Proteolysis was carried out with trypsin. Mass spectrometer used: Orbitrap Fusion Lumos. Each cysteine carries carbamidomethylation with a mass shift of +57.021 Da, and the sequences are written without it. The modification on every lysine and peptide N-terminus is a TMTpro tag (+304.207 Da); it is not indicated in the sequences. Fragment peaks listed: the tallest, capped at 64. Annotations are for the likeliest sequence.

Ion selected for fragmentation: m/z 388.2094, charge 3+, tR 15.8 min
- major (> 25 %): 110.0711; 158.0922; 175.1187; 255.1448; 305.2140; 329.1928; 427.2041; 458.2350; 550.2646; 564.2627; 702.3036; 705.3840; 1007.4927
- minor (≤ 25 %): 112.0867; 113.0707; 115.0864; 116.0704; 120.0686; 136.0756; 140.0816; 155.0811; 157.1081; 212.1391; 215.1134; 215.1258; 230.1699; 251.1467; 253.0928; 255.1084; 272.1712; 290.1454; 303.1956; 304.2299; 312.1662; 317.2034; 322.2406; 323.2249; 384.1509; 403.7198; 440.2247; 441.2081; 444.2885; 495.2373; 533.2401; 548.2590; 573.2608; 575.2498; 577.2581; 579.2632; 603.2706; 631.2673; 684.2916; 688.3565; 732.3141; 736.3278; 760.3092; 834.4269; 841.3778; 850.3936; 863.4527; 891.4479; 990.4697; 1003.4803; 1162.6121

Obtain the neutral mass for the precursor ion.
Neutral mass: 1161.606 Da; formula: (m/z − 1.00728) × 3.

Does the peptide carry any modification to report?
Modifications to report: none.

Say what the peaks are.
mz,ion
112.09,immonium R-NH3
155.08,int GP
157.11,y1-H2O
158.09,y1-NH3
175.12,y1
255.14,y2-NH3
272.17,y2
305.21,intact tag
312.17,y3-NH3
329.19,y3
440.22,y4-H2O
441.21,y4-NH3
458.24,y4
573.26,y5
684.29,y6-H2O
688.36,b3-NH3
702.30,y6
705.38,b3
834.43,b4
863.45,a5
891.45,b5
1162.61,prec

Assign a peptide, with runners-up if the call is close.
REDEGPR
Est. probability: 0.99